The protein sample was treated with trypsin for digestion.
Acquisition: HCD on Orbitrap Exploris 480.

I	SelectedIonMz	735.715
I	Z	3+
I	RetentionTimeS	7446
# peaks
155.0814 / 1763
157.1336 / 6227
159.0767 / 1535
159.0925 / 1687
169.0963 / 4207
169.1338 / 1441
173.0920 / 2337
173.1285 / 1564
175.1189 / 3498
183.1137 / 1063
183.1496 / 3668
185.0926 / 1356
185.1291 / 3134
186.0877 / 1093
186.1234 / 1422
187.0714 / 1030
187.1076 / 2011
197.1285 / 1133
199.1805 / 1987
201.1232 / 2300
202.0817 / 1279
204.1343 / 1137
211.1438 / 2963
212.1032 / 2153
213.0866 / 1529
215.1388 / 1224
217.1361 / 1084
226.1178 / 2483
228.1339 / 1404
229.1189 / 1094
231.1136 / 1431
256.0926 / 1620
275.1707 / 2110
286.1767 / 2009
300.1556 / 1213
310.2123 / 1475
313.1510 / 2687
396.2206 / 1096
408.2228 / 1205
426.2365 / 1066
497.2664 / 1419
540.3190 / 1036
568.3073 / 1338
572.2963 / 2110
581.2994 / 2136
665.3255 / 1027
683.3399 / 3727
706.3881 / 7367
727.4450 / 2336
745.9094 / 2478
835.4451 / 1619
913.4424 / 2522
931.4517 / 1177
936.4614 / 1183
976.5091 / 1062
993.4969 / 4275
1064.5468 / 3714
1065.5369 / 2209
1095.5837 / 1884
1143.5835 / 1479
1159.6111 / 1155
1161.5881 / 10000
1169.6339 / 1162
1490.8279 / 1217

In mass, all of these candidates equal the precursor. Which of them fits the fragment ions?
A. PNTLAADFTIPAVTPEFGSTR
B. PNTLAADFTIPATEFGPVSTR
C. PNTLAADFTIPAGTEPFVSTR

C: PNTLAADFTIPAGTEPFVSTR. b and y ions matched in the spectrum: 12 for A, 12 for B and 14 for C.

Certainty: good, 90%
Annotation: 175.1189 is y1 | 706.3881 is y6 | 835.4451 is y7 | 993.4969 is y9 | 1064.5468 is y10 | 1161.5881 is y11 | 581.2994 is y11(2+) | 212.1032 is b2 | 313.1510 is b3 | 426.2365 is b4 | 497.2664 is b5 | 568.3073 is b6 | 683.3399 is b7 | 931.4517 is b9 | 1143.5835 is y11-18 | 572.2963 is y11-18(2+) | 408.2228 is b4-18 | 665.3255 is b7-18 | 913.4424 is b9-18 | 157.1336 is int(LA-28) | 159.0767 is int(GT) | 169.0963 is int(PA) | 183.1496 is int(IP-28) | 185.1291 is int(LA) | 187.0714 is int(AD) | 187.1076 is int(VS) | 197.1285 is int(TL-18) | 211.1438 is int(IP) | 215.1388 is int(TL) | 226.1178 is int(PAG) | 286.1767 is int(TLA)